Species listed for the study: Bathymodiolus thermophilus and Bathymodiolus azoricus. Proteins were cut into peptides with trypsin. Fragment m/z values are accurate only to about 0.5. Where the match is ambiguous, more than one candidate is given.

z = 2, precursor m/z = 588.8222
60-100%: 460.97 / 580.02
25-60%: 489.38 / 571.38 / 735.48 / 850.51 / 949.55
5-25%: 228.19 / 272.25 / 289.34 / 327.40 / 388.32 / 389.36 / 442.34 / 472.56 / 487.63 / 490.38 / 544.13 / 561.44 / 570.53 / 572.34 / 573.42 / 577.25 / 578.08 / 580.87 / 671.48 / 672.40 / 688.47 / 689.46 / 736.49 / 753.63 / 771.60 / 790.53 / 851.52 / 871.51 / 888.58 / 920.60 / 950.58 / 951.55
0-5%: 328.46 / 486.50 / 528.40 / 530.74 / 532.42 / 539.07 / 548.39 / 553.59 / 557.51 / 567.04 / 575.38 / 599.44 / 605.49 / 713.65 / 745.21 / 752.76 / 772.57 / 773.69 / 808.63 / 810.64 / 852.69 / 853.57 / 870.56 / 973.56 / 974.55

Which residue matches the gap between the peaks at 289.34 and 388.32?
The gap is 98.98, which matches valine (V), residue mass 99.07.

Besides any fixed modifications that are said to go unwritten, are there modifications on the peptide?
Negative.

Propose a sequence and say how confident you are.
* LNVDFVTVNR (prob. 99%)

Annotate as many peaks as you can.
b2 = 228.19 | y2-NH3 = 272.25 | y2 = 289.34 | b3 = 327.40 | y3 = 388.32 | b4 = 442.34 | y4 = 489.38 | y4 13C = 490.38 | y9^2 = 532.42 | a5 = 561.44 | b5-H2O or y5-NH3 = 571.38 | precursor-H2O^2 = 580.02 | b6-NH3 = 671.48 | b6 = 688.47 | b6 13C = 689.46 | y6 = 735.48 | y6 13C = 736.49 | y7 = 850.51 | y7 13C = 851.52 | b8-H2O = 870.56 | b8-NH3 = 871.51 | b8 = 888.58 | y8 = 949.55 | y8 13C = 950.58